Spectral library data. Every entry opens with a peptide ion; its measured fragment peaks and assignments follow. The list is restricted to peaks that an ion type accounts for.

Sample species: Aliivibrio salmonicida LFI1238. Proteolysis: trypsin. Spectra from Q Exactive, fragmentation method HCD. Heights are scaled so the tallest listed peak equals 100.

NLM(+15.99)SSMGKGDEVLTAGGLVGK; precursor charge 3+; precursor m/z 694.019
147.1128: 19 y1
186.1236: 22 y2-H2O
187.1440: 14 internal LT-CO
197.1284: 11 internal LT-H2O
200.1393: 100 a2
204.1342: 54 y2
215.1389: 12 internal LT
228.1342: 45 b2
303.2021: 34 y3
375.1695: 10 b3
473.3079: 9 y5
530.3298: 45 y6
601.3671: 39 y7
702.4137: 66 y8
815.4980: 33 y9
853.4434: 9 y18^2
926.9588: 11 y19^2
1166.4822: 13 b11
1215.6582: 10 y13
Estimated confidence: secure, 98%

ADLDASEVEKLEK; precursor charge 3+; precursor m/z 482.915
102.0553: 17 Imm-E
129.1023: 100 y1-H2O
130.0863: 33 y1-NH3
147.1127: 52 y1
159.0763: 75 a2
187.0712: 61 b2
258.1446: 14 y2-H2O
276.1554: 8 y2
344.1451: 10 internal DLD
371.2280: 9 y3-H2O
389.2386: 10 y3
481.2633: 22 y8^2
516.7820: 16 y9^2
517.3345: 14 y4
574.2953: 19 y10^2
646.3767: 16 y5
745.4443: 22 y6
874.4869: 11 y7
961.5198: 18 y8
Estimated confidence: secure, 99%